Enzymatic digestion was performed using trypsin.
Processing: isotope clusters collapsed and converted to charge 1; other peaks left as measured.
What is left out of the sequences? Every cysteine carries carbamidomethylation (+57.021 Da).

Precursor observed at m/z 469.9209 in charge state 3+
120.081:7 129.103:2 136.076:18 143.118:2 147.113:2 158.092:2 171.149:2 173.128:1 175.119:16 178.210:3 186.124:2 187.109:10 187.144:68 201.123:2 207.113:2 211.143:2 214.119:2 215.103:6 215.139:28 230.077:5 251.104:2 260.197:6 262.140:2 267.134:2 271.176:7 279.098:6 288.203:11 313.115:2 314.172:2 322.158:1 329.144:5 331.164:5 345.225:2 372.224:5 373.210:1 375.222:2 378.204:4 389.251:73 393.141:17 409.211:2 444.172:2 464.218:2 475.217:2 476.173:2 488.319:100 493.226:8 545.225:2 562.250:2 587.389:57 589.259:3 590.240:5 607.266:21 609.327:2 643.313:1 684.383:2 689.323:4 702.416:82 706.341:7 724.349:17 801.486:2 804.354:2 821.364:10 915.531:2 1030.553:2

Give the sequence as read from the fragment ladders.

The neutral mass is 1406.741 Da for the 3+ precursor at m/z 469.9209.

y-ion series, C-terminus onward, starting at 19.018 (water plus a proton):
y1 175.119: +156.101 = R
y2 288.203: +113.084 = L/I
y3 389.251: +101.048 = T
y4 488.319: +99.068 = V
y5 587.389: +99.070 = V
y6 702.416: +115.027 = D
y7 801.486: +99.070 = V
y8 915.531: +114.045 = N
y9 1030.553: +115.022 = D
MH+ - last y ion: 377.20 = an unassigned stretch

For the b series, read from the N-terminus and start from a proton (1.007):
b2 215.139: +214.132 = perhaps L/I + T (order unknown)
b3 378.204: +163.065 = Y
b4 493.226: +115.022 = D
b5 607.266: +114.040 = N
b6 706.341: +99.075 = V
b7 821.364: +115.023 = D

The steps fix <214.132>YDNVDVVTLR, where a mass stands for residues that they leave open. I and L are not distinguished.

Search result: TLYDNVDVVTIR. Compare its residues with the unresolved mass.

TL accounts for the 214.132 gap (calc. 214.132).
Whole peptide: calculated 1406.741 Da, measured 1406.741.

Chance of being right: 0.99
Peak assignments:
imm. Y: 136.076
y1-NH3: 158.092
internal VT-CO: 173.128
y1: 175.119
y3-H2O++: 186.124
internal VD-CO: 187.109
a2: 187.144
internal VT: 201.123
internal NV: 214.119
internal VD: 215.103
b2: 215.139
internal DN: 230.077
internal YD-CO: 251.104
y2-NH3: 271.176
internal YD: 279.098
y2: 288.203
internal VDV: 314.172
internal DNV: 329.144
y3-NH3: 372.224
b3: 378.204
y3: 389.251
internal YDN: 393.141
internal DNVD: 444.172
b4-H2O: 475.217
y4: 488.319
b4: 493.226
y5: 587.389
b5-H2O: 589.259
b5-NH3: 590.240
b5: 607.266
y6: 702.416
b6: 706.341
y7: 801.486
b7: 821.364
y8: 915.531
y9: 1030.553